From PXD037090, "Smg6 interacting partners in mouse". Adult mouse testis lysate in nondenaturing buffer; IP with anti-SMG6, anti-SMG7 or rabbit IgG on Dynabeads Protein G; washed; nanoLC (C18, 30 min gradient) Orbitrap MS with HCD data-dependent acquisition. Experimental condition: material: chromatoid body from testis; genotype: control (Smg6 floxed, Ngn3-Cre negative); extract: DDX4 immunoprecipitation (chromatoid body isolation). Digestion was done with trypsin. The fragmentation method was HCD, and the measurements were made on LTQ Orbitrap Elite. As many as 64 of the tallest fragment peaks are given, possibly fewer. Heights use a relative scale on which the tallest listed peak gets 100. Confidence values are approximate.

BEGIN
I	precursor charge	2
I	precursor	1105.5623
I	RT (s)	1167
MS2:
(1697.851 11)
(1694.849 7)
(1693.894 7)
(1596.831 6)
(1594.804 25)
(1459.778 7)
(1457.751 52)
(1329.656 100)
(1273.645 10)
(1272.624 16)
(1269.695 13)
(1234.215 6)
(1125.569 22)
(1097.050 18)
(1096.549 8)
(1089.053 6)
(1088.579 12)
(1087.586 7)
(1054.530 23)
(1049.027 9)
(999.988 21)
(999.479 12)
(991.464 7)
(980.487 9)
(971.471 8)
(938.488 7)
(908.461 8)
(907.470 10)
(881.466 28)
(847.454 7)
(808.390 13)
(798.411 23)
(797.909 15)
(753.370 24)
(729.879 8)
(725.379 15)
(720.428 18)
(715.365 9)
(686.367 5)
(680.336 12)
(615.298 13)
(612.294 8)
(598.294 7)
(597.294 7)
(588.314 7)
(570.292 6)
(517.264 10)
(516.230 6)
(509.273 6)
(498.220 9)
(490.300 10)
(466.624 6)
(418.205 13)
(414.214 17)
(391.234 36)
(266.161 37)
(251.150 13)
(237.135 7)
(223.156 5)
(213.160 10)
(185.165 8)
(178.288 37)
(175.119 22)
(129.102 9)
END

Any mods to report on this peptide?
Yep: carbamidomethylation on C4.

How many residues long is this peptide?
The peptide is 19 residues long.

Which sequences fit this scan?
IVGC[+57.0215]SVHKGFAFVQYVNER
Reliability: 99%

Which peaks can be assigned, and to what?
175.119 is y1 | 418.205 is y3 | 680.336 is y5 | 808.390 is y6 | 907.470 is y7 | 1054.530 is y8 | 1125.569 is y9 | 1272.624 is y10 | 1329.656 is y11 | 1457.751 is y12 | 1594.804 is y13 | 797.909 is y13 2+ | 1693.894 is y14 | 999.479 is y17 2+ | 1049.027 is y18 2+ | 213.160 is b2 | 753.370 is b7 | 881.466 is b8 | 938.488 is b9 | 598.294 is b6-H2O | 570.292 is b11-NH3 2+ | 185.165 is a2 | 725.379 is a7 | 1096.549 is precursor-H2O 2+ | 1097.050 is precursor-NH3 2+ | 237.135 is internal-VH | 266.161 is internal-HK | 798.411 is y13 2+ iso1 | 999.988 is y17 2+ iso1

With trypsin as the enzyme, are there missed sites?
The number of missed sites is 1: after K8.

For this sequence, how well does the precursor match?
The error is -0.1 ppm relative to the theoretical m/z of 1105.5624.

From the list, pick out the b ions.
b2, b7, b8 and b9.